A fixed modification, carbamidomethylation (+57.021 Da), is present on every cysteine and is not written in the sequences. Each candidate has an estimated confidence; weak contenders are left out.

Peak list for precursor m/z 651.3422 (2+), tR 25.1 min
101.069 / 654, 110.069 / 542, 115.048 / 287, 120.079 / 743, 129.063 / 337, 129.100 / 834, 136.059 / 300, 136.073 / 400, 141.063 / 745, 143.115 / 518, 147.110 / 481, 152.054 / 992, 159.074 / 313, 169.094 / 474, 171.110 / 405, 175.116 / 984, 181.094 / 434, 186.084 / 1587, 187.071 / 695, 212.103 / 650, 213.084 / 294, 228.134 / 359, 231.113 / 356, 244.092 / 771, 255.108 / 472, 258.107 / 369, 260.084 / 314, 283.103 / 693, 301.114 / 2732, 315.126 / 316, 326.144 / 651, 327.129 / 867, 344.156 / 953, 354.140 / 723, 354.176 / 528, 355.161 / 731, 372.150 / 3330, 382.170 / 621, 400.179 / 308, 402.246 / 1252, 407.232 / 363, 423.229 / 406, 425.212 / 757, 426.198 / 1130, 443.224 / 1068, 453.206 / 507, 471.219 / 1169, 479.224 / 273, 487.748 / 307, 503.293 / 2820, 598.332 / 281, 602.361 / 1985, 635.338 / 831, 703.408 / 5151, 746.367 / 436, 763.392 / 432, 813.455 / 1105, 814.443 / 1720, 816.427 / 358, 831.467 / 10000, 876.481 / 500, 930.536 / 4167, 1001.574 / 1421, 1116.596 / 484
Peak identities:
  175.116 y1 +R
  402.246 y4 +GGL
  503.293 y5 +T
  602.361 y6 +V
  703.408 y7 +T
  831.467 y8 +Q
  930.536 y9 +V
  1001.574 y10 +A
  1116.596 y11 +D
  115.048 b2 +GG
  186.084 b3 +A
  301.114 b4 +D
  372.150 b5 +A
  471.219 b6 +V
  813.455 y8-H2O
  814.443 y8-NH3
  407.232 y8-H2O²⁺
  283.103 b4-H2O
  354.140 b5-H2O
  453.206 b6-H2O
  344.156 a5
  443.224 a6
  187.071 internal AD
  228.134 internal VQ
  244.092 internal GAD
  258.107 internal ADA
  101.069 imm(Q)
Interpretation: GGADAVQTVTGGLR
Confidence: very strong, 99%
Modifications: none
Formula: C53H92N18O20
Theoretical neutral mass: 1300.6735 Da
Share of listed intensity explained: 71%
Bond coverage: 10 of 13
Source protein: EH domain-containing protein 4 (EHD4, Q9H223)
Protein positions: 16-29
Precursor neutral mass: 1300.670 Da

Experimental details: Origin (species): Homo sapiens. Sample details: run type: fraction series; strain: Hep3B; material: cells; health: hepatocellular carcinoma; method: Q Exactive, data-dependent LC-MS/MS; fraction: fraction 5. The fragments were produced by HCD.